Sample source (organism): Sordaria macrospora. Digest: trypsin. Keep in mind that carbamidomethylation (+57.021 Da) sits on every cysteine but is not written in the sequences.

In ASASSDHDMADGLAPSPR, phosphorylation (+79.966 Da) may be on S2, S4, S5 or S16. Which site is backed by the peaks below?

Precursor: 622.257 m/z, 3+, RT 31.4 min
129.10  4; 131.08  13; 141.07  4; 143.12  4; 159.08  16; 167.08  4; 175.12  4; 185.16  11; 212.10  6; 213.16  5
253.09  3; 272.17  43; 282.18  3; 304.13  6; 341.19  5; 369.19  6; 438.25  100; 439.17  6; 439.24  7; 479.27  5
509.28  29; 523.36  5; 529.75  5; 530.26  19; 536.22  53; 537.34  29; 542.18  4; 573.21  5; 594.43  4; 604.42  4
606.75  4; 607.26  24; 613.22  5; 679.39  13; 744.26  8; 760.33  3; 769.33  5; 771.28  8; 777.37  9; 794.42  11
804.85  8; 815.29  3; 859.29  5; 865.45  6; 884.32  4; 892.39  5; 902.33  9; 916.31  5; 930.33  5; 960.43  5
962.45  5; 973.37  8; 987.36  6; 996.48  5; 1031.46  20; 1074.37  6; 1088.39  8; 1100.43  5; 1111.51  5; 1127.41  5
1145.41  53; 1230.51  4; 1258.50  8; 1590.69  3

The assignment to S16 agrees with y4 at 536.22, y5 at 607.26 and b12 at 1145.41, while the assignment to S5 does not. Fits S16, not S4: y4 at 536.22, y5 at 607.26 and b12 at 1145.41. When tested against y4 at 536.22, y5 at 607.26 and b12 at 1145.41, the placement at S16 holds and the placement at S2 does not. Modification site S16, peptide ASASSDHDMADGLAPS[+79.9663]PR.

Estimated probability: 0.99
Assigned peaks: 131.08 a2; 141.07 b2-H2O; 159.08 b2; 175.12 y1; 212.10 b3-H2O; 253.09 int(DH); 272.17 y2; 282.18 int(LAP); 304.13 y5++; 341.19 y3-H3PO4; 438.25 y4-H3PO4; 439.17 y3; 509.28 y5-H3PO4; 536.22 y4; 573.21 b12++; 607.26 y5; 679.39 y7-H3PO4; 760.33 y7-NH3; 769.33 y15-H3PO4++; 771.28 b8; 777.37 y7; 794.42 y8-H3PO4; 804.85 y16-H3PO4++; 865.45 y9-H3PO4; 884.32 b9-H2O; 892.39 y8; 902.33 b9; 973.37 b10; 1088.39 b11; 1111.51 y11-H3PO4; 1127.41 b12-H2O; 1145.41 b12; 1230.51 a13; 1258.50 b13